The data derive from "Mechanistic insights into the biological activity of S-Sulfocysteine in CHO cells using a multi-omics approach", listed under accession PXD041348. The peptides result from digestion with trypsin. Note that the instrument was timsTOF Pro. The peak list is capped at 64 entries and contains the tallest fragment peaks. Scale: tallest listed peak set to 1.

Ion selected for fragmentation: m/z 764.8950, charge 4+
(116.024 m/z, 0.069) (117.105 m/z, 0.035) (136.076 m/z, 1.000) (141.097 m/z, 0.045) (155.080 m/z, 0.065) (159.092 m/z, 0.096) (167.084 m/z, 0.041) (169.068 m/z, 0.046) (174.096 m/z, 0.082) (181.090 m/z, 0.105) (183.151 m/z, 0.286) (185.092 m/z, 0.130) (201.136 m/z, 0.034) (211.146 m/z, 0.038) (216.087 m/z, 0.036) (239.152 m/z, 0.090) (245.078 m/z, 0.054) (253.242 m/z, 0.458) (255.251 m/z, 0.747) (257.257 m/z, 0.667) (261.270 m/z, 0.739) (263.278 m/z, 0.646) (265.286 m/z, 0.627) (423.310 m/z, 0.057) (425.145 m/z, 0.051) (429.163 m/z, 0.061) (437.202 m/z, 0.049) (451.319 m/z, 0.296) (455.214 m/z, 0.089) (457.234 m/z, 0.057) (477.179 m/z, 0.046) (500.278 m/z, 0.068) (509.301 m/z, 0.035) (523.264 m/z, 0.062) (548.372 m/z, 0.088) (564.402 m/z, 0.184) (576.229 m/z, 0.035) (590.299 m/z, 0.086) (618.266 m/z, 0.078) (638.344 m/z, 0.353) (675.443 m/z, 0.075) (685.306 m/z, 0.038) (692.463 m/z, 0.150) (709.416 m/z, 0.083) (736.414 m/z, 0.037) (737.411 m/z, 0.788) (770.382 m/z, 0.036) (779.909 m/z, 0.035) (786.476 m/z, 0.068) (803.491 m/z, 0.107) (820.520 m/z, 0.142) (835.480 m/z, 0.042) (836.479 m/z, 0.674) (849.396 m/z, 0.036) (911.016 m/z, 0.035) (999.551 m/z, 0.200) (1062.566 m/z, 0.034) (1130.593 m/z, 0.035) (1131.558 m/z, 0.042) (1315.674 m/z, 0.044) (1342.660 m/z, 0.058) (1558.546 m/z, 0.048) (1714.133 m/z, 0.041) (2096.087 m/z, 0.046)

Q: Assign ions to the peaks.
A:
m/z 136.076: immonium Y
m/z 451.319: y1
m/z 455.214: internal EPID
m/z 509.301: b2
m/z 564.402: y2
m/z 638.344: b3
m/z 675.443: y3-NH3
m/z 692.463: y3
m/z 709.416: a4
m/z 737.411: b4
m/z 803.491: y4-NH3
m/z 820.520: y4
m/z 836.479: b5
m/z 999.551: b6
m/z 1130.593: b7
m/z 1342.660: b9-H2O

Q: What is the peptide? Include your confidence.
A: [+304.2071]-GFEVVYMTEPIDEYC[+57.0215]VQQLK[+304.2071]
Confidence: almost certain, 99%

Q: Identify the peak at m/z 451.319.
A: m/z 451.319: y1, the last residue (K), charge 1+.